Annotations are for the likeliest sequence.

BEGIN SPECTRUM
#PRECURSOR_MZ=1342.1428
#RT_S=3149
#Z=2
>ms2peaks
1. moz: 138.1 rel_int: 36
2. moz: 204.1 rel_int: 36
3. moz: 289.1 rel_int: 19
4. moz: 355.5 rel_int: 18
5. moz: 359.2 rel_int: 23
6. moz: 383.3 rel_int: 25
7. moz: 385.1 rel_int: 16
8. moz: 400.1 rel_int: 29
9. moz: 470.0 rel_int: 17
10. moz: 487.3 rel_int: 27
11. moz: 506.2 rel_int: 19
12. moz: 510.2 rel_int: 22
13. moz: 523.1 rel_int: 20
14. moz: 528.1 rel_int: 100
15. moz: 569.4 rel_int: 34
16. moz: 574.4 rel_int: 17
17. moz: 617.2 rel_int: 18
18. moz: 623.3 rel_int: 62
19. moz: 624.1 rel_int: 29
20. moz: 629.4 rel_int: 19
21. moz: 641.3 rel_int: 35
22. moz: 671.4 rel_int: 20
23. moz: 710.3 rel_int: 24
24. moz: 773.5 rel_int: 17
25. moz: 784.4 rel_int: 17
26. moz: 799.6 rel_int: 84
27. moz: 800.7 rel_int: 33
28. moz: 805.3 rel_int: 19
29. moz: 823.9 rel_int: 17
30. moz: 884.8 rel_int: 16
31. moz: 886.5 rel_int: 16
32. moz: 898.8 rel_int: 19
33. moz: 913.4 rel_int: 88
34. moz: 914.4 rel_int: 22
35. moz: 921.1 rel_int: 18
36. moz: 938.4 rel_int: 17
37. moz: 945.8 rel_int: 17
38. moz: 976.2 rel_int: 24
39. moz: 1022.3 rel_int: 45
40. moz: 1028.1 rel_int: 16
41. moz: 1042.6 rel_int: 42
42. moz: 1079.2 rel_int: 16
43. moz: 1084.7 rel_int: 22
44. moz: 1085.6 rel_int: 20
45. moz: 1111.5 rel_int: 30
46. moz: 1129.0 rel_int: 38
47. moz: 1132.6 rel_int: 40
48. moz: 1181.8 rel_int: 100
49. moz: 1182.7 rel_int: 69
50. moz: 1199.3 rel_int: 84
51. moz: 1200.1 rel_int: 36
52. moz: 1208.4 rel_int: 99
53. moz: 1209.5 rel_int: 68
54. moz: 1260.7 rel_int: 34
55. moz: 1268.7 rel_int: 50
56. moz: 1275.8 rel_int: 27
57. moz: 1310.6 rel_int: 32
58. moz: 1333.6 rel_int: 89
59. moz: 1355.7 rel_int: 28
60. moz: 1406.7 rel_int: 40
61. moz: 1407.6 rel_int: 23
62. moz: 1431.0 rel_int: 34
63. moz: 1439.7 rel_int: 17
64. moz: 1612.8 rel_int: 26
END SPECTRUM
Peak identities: 400.1 [y3], 487.3 [y4], 574.4 [y5], 799.6 [y7], 886.5 [y8], 1084.7 [y10], 1181.8 [y11], 1268.7 [y12], 1355.7 [y13], 1022.3 [y20++], 1129.0 [y22++], 528.1 [b5], 641.3 [b6], 913.4 [b9], 383.3 [y3-NH3], 510.2 [b5-H2O], 623.3 [b6-H2O], 710.3 [b7-H2O], 1310.6 [b13-H2O], 800.7 [y7 M+1], 914.4 [b9 M+1], 1182.7 [y11 M+1]
Rank 1: (-17.03)-QAEDTISNASSQLSSPPTSPQSSPRK
Confidence: secure
Elemental formula: C110H179N33O45; Bond coverage: 13 of 25; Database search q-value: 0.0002; Precursor neutral mass: 2682.271 Da

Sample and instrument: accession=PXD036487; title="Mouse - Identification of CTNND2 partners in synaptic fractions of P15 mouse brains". The biological source of the sample is Mus musculus. Proteolysis: trypsin. Run on Orbitrap Fusion, fragmented with HCD. Low-resolution MS/MS; allow 0.5 m/z on fragment masses.